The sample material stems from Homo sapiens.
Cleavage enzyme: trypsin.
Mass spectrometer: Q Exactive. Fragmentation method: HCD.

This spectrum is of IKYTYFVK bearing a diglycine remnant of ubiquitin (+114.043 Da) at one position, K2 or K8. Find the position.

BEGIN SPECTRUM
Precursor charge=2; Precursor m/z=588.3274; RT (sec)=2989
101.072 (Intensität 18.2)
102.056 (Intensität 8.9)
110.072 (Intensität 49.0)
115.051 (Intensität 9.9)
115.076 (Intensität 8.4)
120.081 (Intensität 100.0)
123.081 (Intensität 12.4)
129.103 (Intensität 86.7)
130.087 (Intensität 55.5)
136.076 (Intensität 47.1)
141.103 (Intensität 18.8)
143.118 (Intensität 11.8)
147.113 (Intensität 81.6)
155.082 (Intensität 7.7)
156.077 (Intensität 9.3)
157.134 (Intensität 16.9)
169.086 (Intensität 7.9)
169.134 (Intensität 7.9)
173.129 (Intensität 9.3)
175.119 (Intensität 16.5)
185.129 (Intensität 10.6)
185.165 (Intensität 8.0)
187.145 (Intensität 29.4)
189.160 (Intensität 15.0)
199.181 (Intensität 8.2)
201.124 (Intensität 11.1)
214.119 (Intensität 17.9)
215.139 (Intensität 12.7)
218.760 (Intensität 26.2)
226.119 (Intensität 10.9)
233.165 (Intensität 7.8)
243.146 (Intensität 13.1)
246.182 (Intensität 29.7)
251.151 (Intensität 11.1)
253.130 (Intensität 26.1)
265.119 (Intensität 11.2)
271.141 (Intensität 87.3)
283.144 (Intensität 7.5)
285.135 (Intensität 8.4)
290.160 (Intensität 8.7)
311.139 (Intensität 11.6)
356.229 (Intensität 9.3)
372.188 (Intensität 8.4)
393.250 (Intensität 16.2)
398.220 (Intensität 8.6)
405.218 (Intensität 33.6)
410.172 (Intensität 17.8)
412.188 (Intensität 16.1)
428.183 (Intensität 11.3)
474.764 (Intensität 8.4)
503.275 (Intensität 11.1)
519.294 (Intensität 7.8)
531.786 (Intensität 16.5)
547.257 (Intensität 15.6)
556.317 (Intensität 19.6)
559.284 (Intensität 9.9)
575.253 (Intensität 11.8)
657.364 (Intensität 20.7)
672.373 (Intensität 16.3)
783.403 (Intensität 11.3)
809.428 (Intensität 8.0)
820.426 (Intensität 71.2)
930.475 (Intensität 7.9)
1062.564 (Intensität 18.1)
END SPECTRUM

ion(s): y1 at 147.113, y2 at 246.182 and y6 at 820.426 | fits: K2 | does not fit: K8. The site turns out to be K2: IK(+114.04)YTYFVK.

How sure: 99%
Ions assigned: 120.081 imm(F) | 129.103 y1-18 | 147.113 y1 | 820.426 y6 | 130.087 y1-17 | 136.076 imm(Y) | 246.182 y2 | 657.364 y5 | 556.317 y4 | 1062.564 y7 | 410.172 internal YTY-18 | 531.786 y7^2 | 393.250 y3 | 412.188 internal TYF | 575.253 internal YTYF | 783.403 b5 | 428.183 internal YTY | 356.229 b2 | 930.475 b6 | 519.294 b3